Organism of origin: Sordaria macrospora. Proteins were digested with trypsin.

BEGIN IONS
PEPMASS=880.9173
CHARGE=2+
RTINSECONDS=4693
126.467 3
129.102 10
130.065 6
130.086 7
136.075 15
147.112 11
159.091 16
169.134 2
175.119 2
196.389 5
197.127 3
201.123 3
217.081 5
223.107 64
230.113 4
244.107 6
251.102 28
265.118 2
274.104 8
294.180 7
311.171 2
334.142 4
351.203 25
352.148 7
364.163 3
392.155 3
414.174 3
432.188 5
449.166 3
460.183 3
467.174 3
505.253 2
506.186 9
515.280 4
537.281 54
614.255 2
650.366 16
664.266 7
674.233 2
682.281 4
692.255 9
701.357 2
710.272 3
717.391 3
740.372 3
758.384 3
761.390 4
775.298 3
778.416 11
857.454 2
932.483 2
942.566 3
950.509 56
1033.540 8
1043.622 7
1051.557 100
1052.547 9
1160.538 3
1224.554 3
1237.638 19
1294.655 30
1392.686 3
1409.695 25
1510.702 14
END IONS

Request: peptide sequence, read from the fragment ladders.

A precursor at m/z 880.9173 with charge 2+ means a neutral mass of 1759.820 Da.

In the y series, reading runs from the C-terminus and begins at water plus a proton (19.018):
y1 147.112: +128.094 = K
y2 294.180: +147.068 = F
y3 351.203: +57.023 = G
y4 537.281: +186.078 = W
y5 650.366: +113.085 = L/I
y6 778.416: +128.050 = Q
y8 950.509: +172.093 = a mass that would fit A + T
y9 1051.557: +101.048 = T
y10 1237.638: +186.081 = W
y11 1294.655: +57.017 = G
y12 1409.695: +115.040 = D
Mass difference, last y ion to MH+: 351.13 = an open gap

b ladder from the N-terminus, baseline proton = 1.007:
b2 251.102: +250.095 = a mass that would fit S + Y
b3 352.148: +101.046 = T
b4 467.174: +115.026 = D
b6 710.272: +243.098 = a mass that would fit D + Q, or E + N, or G + W
b 1224.554: +514.282 = an open gap

Reading, N- to C-terminus: <gap 250.095>TDGWT<gap 172.093>QLWGFK (unresolved stretches are given as masses). L stands for leucine or isoleucine, which have the same mass.

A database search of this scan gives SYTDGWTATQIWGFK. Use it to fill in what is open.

250.095 Da is SY, whose residues add up to 250.095.
172.093 Da is AT, whose residues add up to 172.085.
Its calculated mass is 1759.821 Da, and the precursor gives 1759.820.

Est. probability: 99%
Ions assigned:
ion	m/z
y9	1051.557
a2	223.107
y8	950.509
y4	537.281
y11	1294.655
b2	251.102
y12	1409.695
y3	351.203
y10	1237.638
y5	650.366
imm W	159.091
imm Y	136.075
y6	778.416
y1	147.112
y1-H2O	129.102
b5-H2O	506.186
internal-TDG	274.104
y9-H2O	1033.540
b3	352.148
y2	294.180
y1-NH3	130.086
internal-GW	244.107
internal-TD	217.081
internal-TQ	230.113
y6-NH3	761.390
b3-H2O	334.142
a6	682.281
b4-H2O	449.166
internal-TDGW	460.183
b6	710.272
b11	1224.554
b4	467.174
internal-YT	265.118